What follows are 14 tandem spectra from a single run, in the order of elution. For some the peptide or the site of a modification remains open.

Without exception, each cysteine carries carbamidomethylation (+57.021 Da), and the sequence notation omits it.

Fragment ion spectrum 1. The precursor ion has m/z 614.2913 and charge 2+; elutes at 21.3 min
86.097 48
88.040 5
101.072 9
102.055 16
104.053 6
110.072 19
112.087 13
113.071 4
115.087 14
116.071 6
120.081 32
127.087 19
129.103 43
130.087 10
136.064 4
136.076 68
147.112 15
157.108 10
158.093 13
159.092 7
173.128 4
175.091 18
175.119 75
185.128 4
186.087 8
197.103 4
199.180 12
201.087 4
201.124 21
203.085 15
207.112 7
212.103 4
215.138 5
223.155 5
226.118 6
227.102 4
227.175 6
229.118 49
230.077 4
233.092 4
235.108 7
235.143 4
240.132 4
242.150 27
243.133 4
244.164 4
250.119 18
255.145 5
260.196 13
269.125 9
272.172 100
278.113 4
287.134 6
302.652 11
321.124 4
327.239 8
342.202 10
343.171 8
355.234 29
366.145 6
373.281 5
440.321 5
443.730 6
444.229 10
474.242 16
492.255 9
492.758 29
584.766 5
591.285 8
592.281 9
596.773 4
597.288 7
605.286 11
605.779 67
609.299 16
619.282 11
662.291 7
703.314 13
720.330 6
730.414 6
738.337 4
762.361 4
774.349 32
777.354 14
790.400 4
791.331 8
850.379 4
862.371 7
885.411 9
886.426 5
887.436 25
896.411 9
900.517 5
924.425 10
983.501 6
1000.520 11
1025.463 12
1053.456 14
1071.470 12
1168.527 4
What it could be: {"RGEFETGFER": "99%"}
PTMs: none
Peaks accounted for:
  175.12 y1
  605.78 precursor-NH3 2+
  120.08 imm(F)
  609.30 y5
  102.06 imm(E)
  777.35 b7
  1053.46 b9
  703.31 b6-NH3
  112.09 imm(R-NH3)
  158.09 y1-NH3
  1071.47 y9
  1025.46 a9
  605.29 precursor-H2O 2+
  619.28 b5
  924.43 b8
  157.11 y1-H2O
  885.41 y7
  592.28 y5-NH3
  591.29 y5-H2O
  343.17 b3
  287.13 y2-NH3
  720.33 b6
  738.34 y6
  197.10 b2-NH3
Likely also present: VEIIANDQGNR, 2+, precursor 614.82. Ions: b2 229.12, b3 342.20, y4 474.24, y7 774.35, y8 887.44, y9 1000.52

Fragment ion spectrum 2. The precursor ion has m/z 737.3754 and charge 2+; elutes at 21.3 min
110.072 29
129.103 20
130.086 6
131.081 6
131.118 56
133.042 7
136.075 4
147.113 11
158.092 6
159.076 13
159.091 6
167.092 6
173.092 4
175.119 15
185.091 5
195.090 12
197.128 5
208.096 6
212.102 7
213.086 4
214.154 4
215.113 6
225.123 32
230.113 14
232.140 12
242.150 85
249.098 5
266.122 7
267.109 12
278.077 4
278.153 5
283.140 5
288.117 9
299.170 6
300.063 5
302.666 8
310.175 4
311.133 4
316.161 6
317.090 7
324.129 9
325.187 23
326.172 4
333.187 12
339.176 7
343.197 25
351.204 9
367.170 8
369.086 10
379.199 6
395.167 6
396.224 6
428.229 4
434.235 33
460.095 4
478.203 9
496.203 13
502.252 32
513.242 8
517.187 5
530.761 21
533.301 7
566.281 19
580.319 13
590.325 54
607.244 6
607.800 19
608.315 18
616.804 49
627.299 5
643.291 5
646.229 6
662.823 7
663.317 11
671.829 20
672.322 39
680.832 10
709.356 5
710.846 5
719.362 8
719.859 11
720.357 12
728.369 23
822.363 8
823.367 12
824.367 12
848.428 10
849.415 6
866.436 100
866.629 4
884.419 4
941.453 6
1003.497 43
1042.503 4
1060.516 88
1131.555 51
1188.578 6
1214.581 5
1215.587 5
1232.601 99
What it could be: {"LQTAGHEFGVTTGR": "99%"}
PTMs: none
Peaks accounted for:
  866.44 y8
  1232.60 y12
  1060.52 y10
  242.15 b2
  590.33 y6
  1131.56 y11
  616.80 y12 2+
  1003.50 y9
  672.32 y13-NH3 2+
  434.24 y4
  502.25 y9 2+
  225.12 b2-NH3
  110.07 imm(H)
  343.20 b3
  325.19 b3-H2O
  728.37 precursor-H2O 2+
  530.76 y10 2+
  671.83 y13-H2O 2+
  607.80 y12-H2O 2+
  566.28 y11 2+
  608.32 b6
  175.12 y1
  230.11 internal QT
  580.32 a6
  159.08 internal TG
  232.14 y2
  267.11 internal HE
  333.19 y3
  848.43 y8-H2O
  680.83 y13 2+
  324.13 internal GHE
  367.17 internal TAGH
  533.30 y5
  266.12 internal AGH
  212.10 internal QT-H2O
  396.22 b4-H2O
  158.09 y1-NH3
  395.17 internal AGHE
  941.45 b9
  849.42 y8-NH3
  215.11 y2-NH3
  131.08 internal TG-CO
  316.16 y3-NH3
  1215.59 y12-H2O 13C
  1214.58 y12-H2O
  249.10 internal HE-H2O
  884.42 b8
  173.09 internal TA
  1042.50 y10-H2O
  326.17 b3-NH3
  214.15 a2

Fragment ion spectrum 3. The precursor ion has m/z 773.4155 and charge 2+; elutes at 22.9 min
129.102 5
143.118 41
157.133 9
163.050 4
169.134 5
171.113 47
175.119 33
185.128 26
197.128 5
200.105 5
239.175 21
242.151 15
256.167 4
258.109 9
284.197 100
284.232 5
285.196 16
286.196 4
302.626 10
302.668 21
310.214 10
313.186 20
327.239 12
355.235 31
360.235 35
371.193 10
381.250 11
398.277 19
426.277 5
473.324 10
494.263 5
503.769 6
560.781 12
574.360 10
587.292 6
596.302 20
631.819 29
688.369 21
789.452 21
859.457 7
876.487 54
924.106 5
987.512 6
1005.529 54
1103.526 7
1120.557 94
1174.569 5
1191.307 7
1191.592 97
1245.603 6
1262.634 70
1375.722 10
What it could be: {"GLLAADESTNTIGKR": "99%"}
PTMs: none
Peaks accounted for:
  284.20 b3
  1191.59 y11
  1120.56 y10
  1262.63 y12
  876.49 y8
  1005.53 y9
  171.11 b2
  143.12 a2
  360.24 y3
  175.12 y1
  355.24 b4
  631.82 y12 2+
  185.13 internal LA
  688.37 y13 2+
  789.45 y7
  596.30 y11 2+
  398.28 a5
  560.78 y10 2+
  327.24 a4
  1375.72 y13
  473.32 y4
  574.36 y5
  371.19 internal LAAD
  258.11 internal AAD
  157.13 internal LA-CO
  859.46 y8-NH3
  1103.53 y10-NH3
  987.51 y9-H2O
  1245.60 y12-NH3
  587.29 y11-H2O 2+
  494.26 y9-H2O 2+
  1174.57 y11-NH3
  426.28 b5
  256.17 internal LAA

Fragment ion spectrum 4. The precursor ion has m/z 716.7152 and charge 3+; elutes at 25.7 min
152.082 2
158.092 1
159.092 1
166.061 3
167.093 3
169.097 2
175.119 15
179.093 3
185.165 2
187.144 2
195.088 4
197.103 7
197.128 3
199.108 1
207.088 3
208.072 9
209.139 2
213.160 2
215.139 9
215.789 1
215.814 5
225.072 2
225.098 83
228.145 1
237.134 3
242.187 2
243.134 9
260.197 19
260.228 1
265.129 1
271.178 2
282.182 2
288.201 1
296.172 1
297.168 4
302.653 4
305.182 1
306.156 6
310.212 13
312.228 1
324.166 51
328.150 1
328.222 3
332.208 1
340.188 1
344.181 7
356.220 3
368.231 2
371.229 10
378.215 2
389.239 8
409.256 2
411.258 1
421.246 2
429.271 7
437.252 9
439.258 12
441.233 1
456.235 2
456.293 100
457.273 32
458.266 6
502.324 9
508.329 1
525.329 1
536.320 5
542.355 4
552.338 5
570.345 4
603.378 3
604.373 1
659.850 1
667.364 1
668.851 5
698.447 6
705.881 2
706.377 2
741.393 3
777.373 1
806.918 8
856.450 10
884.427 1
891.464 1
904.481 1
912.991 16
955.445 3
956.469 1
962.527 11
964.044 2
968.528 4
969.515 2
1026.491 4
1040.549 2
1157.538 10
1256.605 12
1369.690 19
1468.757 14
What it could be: {"SHVIVMAATNRPNSVDPALR": "99%"}
PTMs: none
Peaks accounted for:
  456.29 y4
  225.10 b2
  324.17 b3
  912.99 y17 2+
  175.12 y1
  962.53 y18 2+
  856.45 y16 2+
  437.25 b4
  806.92 y15 2+
  197.10 a2
  306.16 b3-H2O
  536.32 b5
  968.53 y9
  207.09 b2-H2O
  741.39 y14 2+
  237.13 internal HV
  213.16 internal VI
  209.14 internal HV-CO
  282.18 internal PAL
  271.18 y2-NH3
  409.26 a4
  185.17 internal VI-CO
  169.10 internal PA
  706.38 y13 2+ 13C
  705.88 y13 2+
  667.36 b6
  508.33 a5
  158.09 y1-NH3
  296.17 a3
  288.20 y2
  312.23 internal VIV
  904.48 y17-NH3 2+

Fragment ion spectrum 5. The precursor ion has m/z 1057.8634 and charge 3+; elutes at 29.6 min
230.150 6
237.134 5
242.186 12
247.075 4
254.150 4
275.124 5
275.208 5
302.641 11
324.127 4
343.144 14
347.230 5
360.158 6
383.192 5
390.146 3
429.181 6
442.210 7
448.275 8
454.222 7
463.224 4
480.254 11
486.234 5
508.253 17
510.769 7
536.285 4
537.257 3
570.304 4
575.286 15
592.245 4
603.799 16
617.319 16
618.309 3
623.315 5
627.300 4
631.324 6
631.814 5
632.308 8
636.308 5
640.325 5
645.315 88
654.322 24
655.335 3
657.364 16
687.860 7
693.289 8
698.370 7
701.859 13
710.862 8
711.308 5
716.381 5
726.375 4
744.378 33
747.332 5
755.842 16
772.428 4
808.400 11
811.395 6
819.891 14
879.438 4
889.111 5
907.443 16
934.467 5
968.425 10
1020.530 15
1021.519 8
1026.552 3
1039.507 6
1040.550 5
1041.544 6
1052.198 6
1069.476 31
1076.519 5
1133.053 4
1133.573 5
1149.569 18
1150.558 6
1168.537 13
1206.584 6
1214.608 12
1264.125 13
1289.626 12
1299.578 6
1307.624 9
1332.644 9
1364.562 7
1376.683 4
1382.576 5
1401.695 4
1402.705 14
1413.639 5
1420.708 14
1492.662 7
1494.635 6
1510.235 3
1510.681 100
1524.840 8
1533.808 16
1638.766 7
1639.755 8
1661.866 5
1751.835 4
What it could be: {"ALADHHVYLEGTLLKPNMVTCGQSCTKK": "99%"}
PTMs: only the fixed ones
Peaks accounted for:
  1510.68 y13
  645.32 b6
  744.38 b7
  1069.48 y9
  654.32 b12 2+
  1149.57 b10
  508.25 b5
  907.44 b8
  755.84 y13 2+
  603.80 b11 2+
  1533.81 b14
  575.29 b10 2+
  1020.53 b9
  819.89 y14 2+
  343.14 internal PNM
  1402.71 b13-H2O
  1420.71 b13
  1264.13 y22 2+
  701.86 b13-H2O 2+
  1168.54 y10
  242.19 internal LK
  1214.61 y21 2+
  1289.63 b12-H2O
  808.40 y7
  480.25 a5
  968.43 y8
  1332.64 y23 2+
  1307.62 b12
  710.86 b13 2+
  1492.66 y13-H2O
  1638.77 y14
  510.77 b9 2+
  442.21 internal PNMV
  454.22 b8 2+
  1299.58 y11
  230.15 internal TK
  1206.58 b11
  1052.20 precursor-NH3 3+
  811.40 y14-NH3 2+
  623.32 y5
  237.13 internal HV
  716.38 a7
  747.33 y13-NH3 2+
  1413.64 y12
  275.21 y2
  275.12 internal HH
  1076.52 y19 2+
  627.30 b6-H2O
  536.29 y4
  324.13 internal ADH
  726.38 b7-H2O
  1133.05 y20 2+
  1751.84 y15
  537.26 internal HHVY

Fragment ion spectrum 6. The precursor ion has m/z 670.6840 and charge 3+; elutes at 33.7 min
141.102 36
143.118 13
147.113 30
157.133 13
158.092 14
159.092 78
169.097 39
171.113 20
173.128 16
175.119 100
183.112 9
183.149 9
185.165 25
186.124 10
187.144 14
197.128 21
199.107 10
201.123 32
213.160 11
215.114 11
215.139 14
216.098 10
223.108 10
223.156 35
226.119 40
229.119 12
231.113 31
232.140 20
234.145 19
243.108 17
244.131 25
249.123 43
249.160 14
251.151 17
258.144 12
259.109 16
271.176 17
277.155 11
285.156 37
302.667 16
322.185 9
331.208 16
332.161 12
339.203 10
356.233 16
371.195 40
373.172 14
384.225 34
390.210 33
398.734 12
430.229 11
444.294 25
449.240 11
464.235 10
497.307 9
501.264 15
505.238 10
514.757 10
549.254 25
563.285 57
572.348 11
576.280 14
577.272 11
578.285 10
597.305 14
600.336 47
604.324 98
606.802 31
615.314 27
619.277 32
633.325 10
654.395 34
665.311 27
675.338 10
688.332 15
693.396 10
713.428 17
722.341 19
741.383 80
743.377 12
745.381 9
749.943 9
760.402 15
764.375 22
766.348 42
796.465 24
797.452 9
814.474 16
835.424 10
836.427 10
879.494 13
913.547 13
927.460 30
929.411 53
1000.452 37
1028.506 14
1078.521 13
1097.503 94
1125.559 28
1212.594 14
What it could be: {"KVSDAVITVPAYFNDSQR": "99%"}
PTMs: none
Peaks accounted for:
  175.12 y1
  1097.50 y9
  929.41 y7
  600.34 b6
  766.35 y6
  1000.45 y8
  390.21 y3
  619.28 y5
  549.25 y9 2+
  796.47 b8-H2O
  713.43 b7
  814.47 b8
  501.26 b5
  373.17 internal VSDA
  158.09 y1-NH3
  913.55 b9
  398.73 b8-H2O 2+
  332.16 internal PAY
  430.23 b4
  505.24 y4
  797.45 b8-NH3

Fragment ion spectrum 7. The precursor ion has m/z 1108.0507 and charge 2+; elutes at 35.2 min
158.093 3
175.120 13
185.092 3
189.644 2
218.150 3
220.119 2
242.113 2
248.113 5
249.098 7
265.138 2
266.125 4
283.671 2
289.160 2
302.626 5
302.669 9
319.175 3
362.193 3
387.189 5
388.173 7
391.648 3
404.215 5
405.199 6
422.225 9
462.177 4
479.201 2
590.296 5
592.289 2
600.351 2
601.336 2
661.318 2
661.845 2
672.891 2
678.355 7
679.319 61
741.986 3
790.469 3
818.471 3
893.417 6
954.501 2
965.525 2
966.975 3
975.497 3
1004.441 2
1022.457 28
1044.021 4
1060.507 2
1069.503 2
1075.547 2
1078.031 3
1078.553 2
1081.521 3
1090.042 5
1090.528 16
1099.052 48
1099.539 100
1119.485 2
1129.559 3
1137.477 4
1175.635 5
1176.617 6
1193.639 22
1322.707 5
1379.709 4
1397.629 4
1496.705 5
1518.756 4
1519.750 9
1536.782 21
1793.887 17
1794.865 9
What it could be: {"QHRPSIVFIDEVDSLCGSR": "99%"}
PTMs: only the fixed ones
Peaks accounted for:
  1099.54 precursor-NH3 2+
  679.32 y6
  1099.05 precursor-H2O 2+
  1022.46 y9
  1193.64 b10
  1536.78 b13
  1793.89 y16
  175.12 y1
  422.23 b3
  1519.75 b13-NH3
  249.10 b2-NH3
  405.20 b3-NH3
  893.42 y8
  1176.62 b10-NH3
  404.22 b3-H2O
  1322.71 b11
  248.11 b2-H2O
  1496.71 y13
  1175.64 b10-H2O
  1137.48 y10
  266.13 b2
  1518.76 b13-H2O
  1044.02 y18 2+
  462.18 y4-NH3
  1397.63 y12
  975.50 y17 2+
  185.09 internal PS
  790.47 a7
  158.09 y1-NH3
  966.98 y17-NH3 2+
  818.47 b7
  319.18 y3
  479.20 y4
  592.29 y5
  661.32 y6-H2O
  1004.44 y9-H2O
  1119.49 y10-H2O
  965.53 b8
  661.85 b11 2+

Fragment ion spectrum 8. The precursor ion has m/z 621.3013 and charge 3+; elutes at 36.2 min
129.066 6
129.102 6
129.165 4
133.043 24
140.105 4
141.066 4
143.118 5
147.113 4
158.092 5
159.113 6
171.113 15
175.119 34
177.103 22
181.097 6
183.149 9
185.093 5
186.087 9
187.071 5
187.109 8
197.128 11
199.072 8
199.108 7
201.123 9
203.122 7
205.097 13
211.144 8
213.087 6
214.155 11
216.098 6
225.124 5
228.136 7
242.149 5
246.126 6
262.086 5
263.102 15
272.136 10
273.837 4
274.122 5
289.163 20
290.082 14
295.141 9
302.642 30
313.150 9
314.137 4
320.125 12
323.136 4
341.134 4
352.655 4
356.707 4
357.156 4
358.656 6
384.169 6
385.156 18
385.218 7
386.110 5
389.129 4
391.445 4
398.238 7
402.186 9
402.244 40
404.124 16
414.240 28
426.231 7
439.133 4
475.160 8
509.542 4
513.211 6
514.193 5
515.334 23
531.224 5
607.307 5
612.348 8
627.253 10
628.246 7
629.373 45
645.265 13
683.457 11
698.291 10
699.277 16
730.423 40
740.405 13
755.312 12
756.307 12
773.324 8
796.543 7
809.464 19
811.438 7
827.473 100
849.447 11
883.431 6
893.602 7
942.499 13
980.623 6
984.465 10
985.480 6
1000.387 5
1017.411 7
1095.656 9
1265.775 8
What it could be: {"QLCENAGFDPTNILNR": "99%"}
PTMs: only the fixed ones
Peaks accounted for:
  827.47 y7
  629.37 y5
  730.42 y6
  402.24 y3
  175.12 y1
  414.24 y7 2+
  133.04 imm(C(cam))
  515.33 y4
  177.10 internal GF-CO
  289.16 y2
  809.46 y7-H2O
  385.16 b3-NH3
  404.12 internal CEN
  699.28 b6-NH3
  171.11 internal PT-CO
  263.10 internal FD
  290.08 internal CE
  645.27 b5
  942.50 y8
  205.10 internal GF
  755.31 b7-H2O
  320.13 internal GFD
  756.31 b7-NH3
  214.16 a2
  272.14 y2-NH3
  698.29 b6-H2O
  627.25 b5-H2O
  295.14 internal PTN-H2O
  313.15 internal PTN
  402.19 b3
  186.09 internal NA
  773.32 b7
  475.16 internal CENA
  612.35 y5-NH3
  628.25 b5-NH3
  1017.41 b9-H2O
  228.14 internal NI
  385.22 y3-NH3
  199.11 internal PT
  426.23 internal PTNI
  246.13 internal LC-CO
  513.21 b4-H2O
  384.17 b3-H2O
  129.07 internal AG
  213.09 internal DP
  181.10 internal PT-H2O
  216.10 internal TN
  158.09 y1-NH3
  531.22 b4
  274.12 internal LC
  185.09 internal DP-CO
  514.19 b4-NH3
  225.12 b2-NH3
  386.11 internal CEN-H2O
  262.09 internal CE-CO
  242.15 b2
  356.71 y6-H2O 2+
  314.14 internal DPT

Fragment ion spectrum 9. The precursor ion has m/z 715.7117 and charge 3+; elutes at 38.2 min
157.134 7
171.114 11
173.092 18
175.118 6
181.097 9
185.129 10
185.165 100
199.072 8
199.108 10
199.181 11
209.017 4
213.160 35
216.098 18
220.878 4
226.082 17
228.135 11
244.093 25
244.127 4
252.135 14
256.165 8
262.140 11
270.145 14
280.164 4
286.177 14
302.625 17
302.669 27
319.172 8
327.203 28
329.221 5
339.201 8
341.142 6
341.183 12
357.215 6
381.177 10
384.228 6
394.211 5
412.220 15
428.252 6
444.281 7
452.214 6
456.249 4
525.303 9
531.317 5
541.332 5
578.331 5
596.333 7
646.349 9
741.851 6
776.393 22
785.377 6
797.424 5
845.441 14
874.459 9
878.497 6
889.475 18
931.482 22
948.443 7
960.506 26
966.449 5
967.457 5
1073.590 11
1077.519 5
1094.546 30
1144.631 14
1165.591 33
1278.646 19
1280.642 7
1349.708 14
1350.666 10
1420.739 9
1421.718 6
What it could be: {"VINEPTAAALAYGLDRVEDK": "99%"}
PTMs: none
Peaks accounted for:
  185.17 a2
  213.16 b2
  1165.59 y10
  1094.55 y9
  327.20 b3
  931.48 y8
  1278.65 y11
  412.22 internal PTAAA
  845.44 y16 2+
  252.14 internal PTA-H2O
  1349.71 y12
  270.15 internal PTA
  341.18 internal PTAA
  262.14 y2
  1420.74 y13
  646.35 y5
  874.46 y7
  525.30 internal PTAAAL
  256.17 internal AAL
  428.25 a4
  1077.52 y9-NH3
  456.25 b4
  244.13 y2-H2O

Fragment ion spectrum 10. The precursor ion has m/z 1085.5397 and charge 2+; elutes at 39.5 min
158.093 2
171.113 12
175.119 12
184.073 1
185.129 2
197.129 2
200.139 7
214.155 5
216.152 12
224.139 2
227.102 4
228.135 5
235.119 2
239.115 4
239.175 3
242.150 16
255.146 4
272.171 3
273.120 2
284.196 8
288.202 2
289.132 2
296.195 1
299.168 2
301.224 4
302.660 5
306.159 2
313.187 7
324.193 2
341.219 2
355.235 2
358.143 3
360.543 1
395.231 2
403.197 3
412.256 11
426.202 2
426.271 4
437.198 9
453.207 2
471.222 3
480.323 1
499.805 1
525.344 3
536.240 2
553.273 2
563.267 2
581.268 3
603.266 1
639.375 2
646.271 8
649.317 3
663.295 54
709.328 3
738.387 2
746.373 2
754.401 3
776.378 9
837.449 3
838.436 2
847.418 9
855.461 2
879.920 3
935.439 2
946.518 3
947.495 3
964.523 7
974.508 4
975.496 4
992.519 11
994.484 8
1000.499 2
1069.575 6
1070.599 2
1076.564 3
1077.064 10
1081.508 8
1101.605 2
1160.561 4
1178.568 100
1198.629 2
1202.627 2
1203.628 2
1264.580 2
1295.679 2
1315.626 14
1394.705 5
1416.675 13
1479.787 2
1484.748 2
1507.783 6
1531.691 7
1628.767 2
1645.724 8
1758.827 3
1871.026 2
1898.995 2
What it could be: {"VAIQLNDTHPSFAIPEMMR": "99%"}
PTMs: none
Peaks accounted for:
  1178.57 y10
  663.30 y5
  242.15 internal IQ
  1315.63 y11
  1416.68 y12
  171.11 b2
  175.12 y1
  992.52 b9
  412.26 b4
  776.38 y6
  437.20 y3
  847.42 y7
  646.27 y5-NH3
  1081.51 y9
  1645.72 y14
  284.20 b3
  994.48 y8
  313.19 internal AIQ
  964.52 a9
  1531.69 y13
  1507.78 b14
  1394.71 b13
  214.16 internal IQ-CO
  239.12 internal TH
  227.10 internal PE
  426.27 internal AIQL
  974.51 b9-H2O
  1160.56 y10-H2O
  975.50 b9-NH3
  525.34 b5
  1758.83 y15
  358.14 internal PEM
  754.40 b7
  403.20 internal PSFA
  471.22 internal QLND
  879.92 y15 2+
  581.27 y10-NH3 2+
  837.45 b8-H2O
  649.32 y11-H2O 2+
  235.12 internal HP
  185.13 internal AI
  935.44 y16-NH3 2+
  1000.50 y17 2+
  289.13 y2-NH3
  355.24 internal IQL
  855.46 b8
  639.38 b6
  158.09 y1-NH3
  395.23 b4-NH3
  306.16 y2
  838.44 b8-NH3
  1479.79 a14
Likely also present: NIIGGTIFREPIICSNIPR, 2+, precursor 1085.59. Ions: b2 228.14, y2 272.17, b3 341.22, y9 1069.58, b10 1101.61, y10 1198.63

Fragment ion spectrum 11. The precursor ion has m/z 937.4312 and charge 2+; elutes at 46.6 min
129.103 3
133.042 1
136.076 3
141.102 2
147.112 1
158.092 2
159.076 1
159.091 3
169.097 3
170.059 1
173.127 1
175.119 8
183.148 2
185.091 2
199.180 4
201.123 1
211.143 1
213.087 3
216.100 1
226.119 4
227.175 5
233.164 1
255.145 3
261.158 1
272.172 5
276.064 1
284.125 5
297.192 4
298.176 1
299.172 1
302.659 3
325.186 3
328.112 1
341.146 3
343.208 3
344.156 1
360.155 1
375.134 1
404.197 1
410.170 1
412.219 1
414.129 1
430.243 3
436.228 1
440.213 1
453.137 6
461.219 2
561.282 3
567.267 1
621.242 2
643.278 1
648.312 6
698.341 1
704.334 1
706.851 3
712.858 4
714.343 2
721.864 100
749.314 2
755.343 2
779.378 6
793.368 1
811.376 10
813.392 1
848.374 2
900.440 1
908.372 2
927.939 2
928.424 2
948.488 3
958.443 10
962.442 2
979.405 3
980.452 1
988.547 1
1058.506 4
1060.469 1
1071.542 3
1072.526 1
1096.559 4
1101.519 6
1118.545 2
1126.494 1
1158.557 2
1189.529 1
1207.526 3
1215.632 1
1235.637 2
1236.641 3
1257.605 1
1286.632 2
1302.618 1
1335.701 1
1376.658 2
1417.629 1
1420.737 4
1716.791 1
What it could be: {"LLVCDFFATWCGPCK": "90%"}
PTMs: only the fixed ones
Peaks accounted for:
  227.18 b2
  199.18 a2
  159.09 imm(W)
  129.10 y1-H2O
  979.41 y8
  928.42 precursor-H2O 2+
  621.24 y5
  461.22 y4
  908.37 y7
  1126.49 y9
  147.11 y1
  133.04 imm(C(cam))
  404.20 y3

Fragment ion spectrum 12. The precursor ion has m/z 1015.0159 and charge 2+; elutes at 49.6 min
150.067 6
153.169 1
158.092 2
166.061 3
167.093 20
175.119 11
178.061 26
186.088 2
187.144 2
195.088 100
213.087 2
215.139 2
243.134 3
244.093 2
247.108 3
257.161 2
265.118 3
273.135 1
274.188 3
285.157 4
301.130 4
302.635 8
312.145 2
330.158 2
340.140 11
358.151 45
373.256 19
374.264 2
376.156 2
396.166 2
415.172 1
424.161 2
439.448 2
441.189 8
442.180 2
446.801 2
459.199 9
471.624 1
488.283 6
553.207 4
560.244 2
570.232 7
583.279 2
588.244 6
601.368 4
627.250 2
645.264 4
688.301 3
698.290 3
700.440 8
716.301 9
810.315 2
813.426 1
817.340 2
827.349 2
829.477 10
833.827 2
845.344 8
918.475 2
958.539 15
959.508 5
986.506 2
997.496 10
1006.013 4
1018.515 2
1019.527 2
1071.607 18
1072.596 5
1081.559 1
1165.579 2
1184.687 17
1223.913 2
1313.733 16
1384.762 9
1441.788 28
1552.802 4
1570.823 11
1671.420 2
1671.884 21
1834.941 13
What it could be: {"GHYTEGAELIEEVLDVVR": "99%"}
PTMs: none
Peaks accounted for:
  195.09 b2
  358.15 b3
  1441.79 y13
  1671.88 y15
  167.09 a2
  373.26 y3
  1071.61 y9
  1184.69 y10
  1313.73 y11
  1834.94 y16
  1570.82 y14
  175.12 y1
  340.14 b3-H2O
  829.48 y7
  459.20 b4
  716.30 b7
  1384.76 y12
  845.34 b8
  700.44 y6
  441.19 b4-H2O
  570.23 b5-H2O
  588.24 b5
  488.28 y4
  601.37 y5
  645.26 b6
  1006.01 precursor-H2O 2+
  301.13 internal HY
  274.19 y2
  698.29 b7-H2O
  688.30 a7
  265.12 internal YT
  247.11 internal YT-H2O
  243.13 internal EL
  158.09 y1-NH3
  986.51 y17 2+
  560.24 a5
  215.14 internal EL-CO
  257.16 y2-NH3
  330.16 a3
  627.25 b6-H2O
  273.14 internal HY-CO

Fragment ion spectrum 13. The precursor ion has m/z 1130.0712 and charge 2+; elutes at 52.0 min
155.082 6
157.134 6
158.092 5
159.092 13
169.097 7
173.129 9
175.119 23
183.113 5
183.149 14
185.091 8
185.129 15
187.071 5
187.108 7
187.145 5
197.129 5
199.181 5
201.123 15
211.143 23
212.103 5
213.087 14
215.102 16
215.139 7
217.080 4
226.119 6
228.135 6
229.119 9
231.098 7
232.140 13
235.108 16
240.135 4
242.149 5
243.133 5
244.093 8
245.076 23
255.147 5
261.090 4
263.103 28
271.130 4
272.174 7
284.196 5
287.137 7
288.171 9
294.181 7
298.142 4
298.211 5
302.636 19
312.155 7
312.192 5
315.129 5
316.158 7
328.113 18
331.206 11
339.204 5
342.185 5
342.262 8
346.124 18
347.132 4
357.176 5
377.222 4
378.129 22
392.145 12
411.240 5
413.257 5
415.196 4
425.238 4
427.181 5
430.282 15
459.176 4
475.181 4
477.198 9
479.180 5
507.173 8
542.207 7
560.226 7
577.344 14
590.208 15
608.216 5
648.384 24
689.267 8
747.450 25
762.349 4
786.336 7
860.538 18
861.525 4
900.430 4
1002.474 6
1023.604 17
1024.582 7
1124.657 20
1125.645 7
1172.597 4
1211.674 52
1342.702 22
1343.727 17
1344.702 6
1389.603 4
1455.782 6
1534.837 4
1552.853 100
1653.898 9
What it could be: {"VDFDETPLMSTYIVAFVVGR": "99%"}
PTMs: none
Peaks accounted for:
  1552.85 y14
  1211.67 y11
  263.10 internal DF
  747.45 y7
  648.38 y6
  245.08 internal DE
  175.12 y1
  211.14 internal PL
  378.13 internal DFD
  1342.70 y12
  1124.66 y10
  328.11 internal DET-H2O
  346.12 internal DET
  860.54 y8
  1023.60 y9
  235.11 internal DF-CO
  215.10 b2
  430.28 y4
  577.34 y5
  213.09 internal ET-H2O
  183.15 internal PL-CO
  232.14 y2
  392.15 internal FDE
  331.21 y3
  477.20 b4
  1653.90 y15
  507.17 internal DFDE
  689.27 b6-H2O
  231.10 internal ET
  786.34 b7-H2O
  187.11 a2
  294.18 internal TPL-H2O
  1455.78 y13
  312.19 internal TPL
  342.19 internal PLM
  413.26 y4-NH3
  158.09 y1-NH3
  284.20 internal IVA
  217.08 internal DE-CO
  1534.84 y14-H2O

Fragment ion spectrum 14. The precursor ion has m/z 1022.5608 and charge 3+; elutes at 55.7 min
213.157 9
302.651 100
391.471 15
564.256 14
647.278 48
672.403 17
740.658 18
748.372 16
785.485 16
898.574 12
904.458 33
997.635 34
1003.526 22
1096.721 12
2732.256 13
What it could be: {"VLVQLAQLQDDEVGDGTTSVVILAAELLR": "60%"}
Peaks accounted for:
  997.64 y9
  672.40 y6
  785.49 y7
  898.57 y8
  1096.72 y10
  213.16 b2

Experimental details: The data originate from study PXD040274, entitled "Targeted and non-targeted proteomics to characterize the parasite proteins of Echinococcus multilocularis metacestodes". Taxonomy: Echinococcus multilocularis. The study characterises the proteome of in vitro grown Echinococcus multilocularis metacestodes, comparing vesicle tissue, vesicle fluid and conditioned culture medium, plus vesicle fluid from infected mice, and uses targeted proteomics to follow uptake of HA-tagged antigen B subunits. Sample conditions: material: metacestode vesicle tissue; method: nanoLC C18, Q Exactive, data-dependent label-free. The proteins had been digested by trypsin. The experiment used HCD for fragmentation.